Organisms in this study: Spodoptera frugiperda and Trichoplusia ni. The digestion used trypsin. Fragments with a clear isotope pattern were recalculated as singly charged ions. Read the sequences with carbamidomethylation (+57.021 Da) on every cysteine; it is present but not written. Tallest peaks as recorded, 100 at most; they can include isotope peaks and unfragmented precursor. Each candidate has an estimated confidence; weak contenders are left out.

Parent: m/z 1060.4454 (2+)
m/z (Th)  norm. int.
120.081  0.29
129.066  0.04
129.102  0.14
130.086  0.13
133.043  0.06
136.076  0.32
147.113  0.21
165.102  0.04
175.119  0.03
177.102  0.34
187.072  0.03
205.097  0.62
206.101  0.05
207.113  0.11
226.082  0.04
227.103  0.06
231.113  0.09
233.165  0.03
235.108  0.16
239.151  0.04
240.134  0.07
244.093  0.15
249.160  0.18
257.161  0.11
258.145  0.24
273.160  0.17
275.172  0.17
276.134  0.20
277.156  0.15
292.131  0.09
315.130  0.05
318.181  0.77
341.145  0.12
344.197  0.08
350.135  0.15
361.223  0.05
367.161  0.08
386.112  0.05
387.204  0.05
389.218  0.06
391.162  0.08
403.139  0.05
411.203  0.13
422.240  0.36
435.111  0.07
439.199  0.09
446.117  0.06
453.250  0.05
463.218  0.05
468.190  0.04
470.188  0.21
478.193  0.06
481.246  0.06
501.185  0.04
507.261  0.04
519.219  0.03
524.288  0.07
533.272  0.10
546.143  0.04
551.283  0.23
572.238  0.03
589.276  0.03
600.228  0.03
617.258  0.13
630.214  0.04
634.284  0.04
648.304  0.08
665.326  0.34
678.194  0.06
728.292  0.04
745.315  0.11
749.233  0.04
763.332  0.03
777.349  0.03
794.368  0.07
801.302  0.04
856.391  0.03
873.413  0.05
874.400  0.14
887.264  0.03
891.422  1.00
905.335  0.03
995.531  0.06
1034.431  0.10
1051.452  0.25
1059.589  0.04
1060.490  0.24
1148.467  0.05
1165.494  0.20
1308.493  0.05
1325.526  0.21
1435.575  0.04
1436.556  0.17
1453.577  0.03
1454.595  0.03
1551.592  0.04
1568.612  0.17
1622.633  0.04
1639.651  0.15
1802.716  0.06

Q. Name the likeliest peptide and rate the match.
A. GFIYADQCNCPENEFQK (very high)

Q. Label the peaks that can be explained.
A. imm. F = 120.081 | y1-H2O = 129.102 | y1-NH3 = 130.086 | imm. C(cam) = 133.043 | imm. Y = 136.076 | y1 = 147.113 | a2 = 177.102 | internal AD = 187.072 | b2 = 205.097 | b2 M+1 = 206.101 | internal YA-CO = 207.113 | internal PE = 227.103 | internal YA = 235.108 | internal DQ = 244.093 | internal IY-CO = 249.160 | y2-H2O = 257.161 | y2-NH3 = 258.145 | y2 = 275.172 | internal FQ = 276.134 | internal IY = 277.156 | internal ADQ = 315.130 | b3 = 318.181 | internal PEN = 341.145 | internal YAD = 350.135 | internal NEF = 391.162 | internal QCN = 403.139 | y3 = 422.240 | internal CNC = 435.111 | a4 = 453.250 | internal IYAD = 463.218 | internal PENE = 470.188 | internal YADQ = 478.193 | b4 = 481.246 | internal NEFQ = 519.219 | y4-H2O = 533.272 | y4 = 551.283 | internal PENEF = 617.258 | y5-NH3 = 648.304 | y5 = 665.326 | internal PENEFQ = 745.315 | y6 = 794.368 | y7-H2O = 873.413 | y7-NH3 = 874.400 | y7 = 891.422 | y8-NH3 = 1034.431 | y8 = 1051.452 | y9-NH3 = 1148.467 | y9 = 1165.494 | y10 = 1325.526 | y11-H2O = 1435.575 | y11-NH3 = 1436.556 | y11 = 1453.577 | y11 M+1 = 1454.595 | b13-H2O = 1551.592 | y12 = 1568.612 | y13-NH3 = 1622.633 | y13 = 1639.651 | y14 = 1802.716

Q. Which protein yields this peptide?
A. Protein O-glucosyltransferase 2 (LOC118273174, A0A9R0DAC2, Spodoptera frugiperda), residues 123 to 139; it is shared, with other genes numbering 1.